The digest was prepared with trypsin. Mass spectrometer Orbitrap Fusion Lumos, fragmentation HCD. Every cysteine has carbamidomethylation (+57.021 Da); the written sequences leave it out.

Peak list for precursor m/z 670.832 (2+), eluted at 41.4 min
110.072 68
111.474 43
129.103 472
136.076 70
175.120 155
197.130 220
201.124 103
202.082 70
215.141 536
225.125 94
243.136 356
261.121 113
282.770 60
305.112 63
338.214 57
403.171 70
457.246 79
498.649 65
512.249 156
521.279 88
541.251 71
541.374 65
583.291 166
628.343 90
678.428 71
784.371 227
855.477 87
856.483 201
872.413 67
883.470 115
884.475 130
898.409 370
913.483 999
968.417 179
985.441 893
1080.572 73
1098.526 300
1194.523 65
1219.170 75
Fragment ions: y1 (175.12); y4 (512.25); y5 (583.29); y7 (784.37); y8 (898.41); y9 (985.44); y10 (1098.53); b2 (243.14); y9-17 (968.42); y10-17(2+) (541.25); b2-18 (225.13); b3-18 (338.21); a2 (215.14); internal LS (201.12); internal SN (202.08); Imm-Y (136.08)
Proposed sequence: ELLSNNSASSYR, probability 99%
Modifications: none | Monoisotopic mass: 1339.6368 Da | Matched intensity: 53% | Observed mass: 1339.649 Da | Order not shown by the fragments: E1-L2, N6-S7, S9-Y11